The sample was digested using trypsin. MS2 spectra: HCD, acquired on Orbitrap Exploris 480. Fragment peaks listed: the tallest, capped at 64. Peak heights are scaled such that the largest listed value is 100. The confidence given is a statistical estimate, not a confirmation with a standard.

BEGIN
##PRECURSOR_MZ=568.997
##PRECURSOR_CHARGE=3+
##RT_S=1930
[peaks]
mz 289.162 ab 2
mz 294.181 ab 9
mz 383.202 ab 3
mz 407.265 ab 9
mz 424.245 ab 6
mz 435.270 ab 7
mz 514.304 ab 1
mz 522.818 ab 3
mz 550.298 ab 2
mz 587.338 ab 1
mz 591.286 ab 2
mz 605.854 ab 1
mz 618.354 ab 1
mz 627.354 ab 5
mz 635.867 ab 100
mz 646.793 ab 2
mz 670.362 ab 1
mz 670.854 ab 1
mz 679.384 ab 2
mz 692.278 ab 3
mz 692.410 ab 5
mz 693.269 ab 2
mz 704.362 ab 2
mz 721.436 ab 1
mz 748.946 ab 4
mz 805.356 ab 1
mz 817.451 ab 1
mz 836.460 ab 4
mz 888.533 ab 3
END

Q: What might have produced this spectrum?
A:
- (-17.03)-QPLIPERPIKDIFR (0.99)

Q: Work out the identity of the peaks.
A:
294.181 a3
383.202 internal PER
435.270 y3
514.304 b9++
522.818 y8++
550.298 y4
587.338 y9++
627.354 b11-NH3++
635.867 b11++
692.410 b12++
721.436 internal PERPIK
748.946 y12++
817.451 b7
888.533 y7

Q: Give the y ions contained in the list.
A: y3, y4, y7, y8, y9 and y12.

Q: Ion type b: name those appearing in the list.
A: b7, b9, b11 and b12.

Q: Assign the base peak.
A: The peak at m/z 635.867 is assigned to b11++, which represents the first 11 residues (QPLIPERPIKD), charge 2+.